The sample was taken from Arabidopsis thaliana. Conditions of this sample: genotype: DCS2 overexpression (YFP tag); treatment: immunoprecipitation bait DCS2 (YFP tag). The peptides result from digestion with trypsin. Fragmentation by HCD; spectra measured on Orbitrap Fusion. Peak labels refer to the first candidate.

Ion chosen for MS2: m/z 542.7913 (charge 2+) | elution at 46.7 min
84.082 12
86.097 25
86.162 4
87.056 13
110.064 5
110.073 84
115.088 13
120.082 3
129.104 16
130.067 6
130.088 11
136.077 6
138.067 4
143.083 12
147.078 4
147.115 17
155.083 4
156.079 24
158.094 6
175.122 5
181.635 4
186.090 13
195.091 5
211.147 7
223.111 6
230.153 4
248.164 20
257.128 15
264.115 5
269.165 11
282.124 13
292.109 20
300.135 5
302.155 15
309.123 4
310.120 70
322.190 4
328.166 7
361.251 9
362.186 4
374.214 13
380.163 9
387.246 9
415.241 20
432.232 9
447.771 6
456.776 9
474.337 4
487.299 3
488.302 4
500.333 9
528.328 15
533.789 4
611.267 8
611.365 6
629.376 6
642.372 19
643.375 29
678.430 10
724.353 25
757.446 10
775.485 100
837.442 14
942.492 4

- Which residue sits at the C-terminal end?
  K, that is, lysine.

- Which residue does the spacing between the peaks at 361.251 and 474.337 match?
  Observed 113.086, residue mass 113.084, matched to leucine or isoleucine (L/I).

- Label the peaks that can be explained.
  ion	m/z
y1 +K	147.115
y2 +T	248.164
y3 +L	361.251
y4 +L	474.337
y6 +GF	678.430
y7 +P	775.485
y8 2+ +H	456.776
b3 +DGH	310.120
b6 +PGF	611.267
b7 +L	724.353
b8 +L	837.442
y1-H2O	129.104
y1-NH3	130.088
y2-H2O	230.153
y8-H2O 2+	447.771
b3-H2O	292.109
a3	282.124
internal PG	155.083
internal GH	195.091
internal PGF	302.155
internal PGFL	415.241
internal PGFLL	528.328
internal PGFLLT	629.376
immonium K-NH3	84.082
immonium L/I	86.097
immonium H	110.073
immonium F	120.082

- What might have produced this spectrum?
  DGHPGFLLTK
Assignment confidence: 99%

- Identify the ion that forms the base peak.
  The ion at m/z 775.485 is y7, corresponding to the last 7 residues (PGFLLTK), charge 1+.

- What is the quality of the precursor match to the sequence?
  Calculated m/z: 542.7929; error: -3.0 ppm.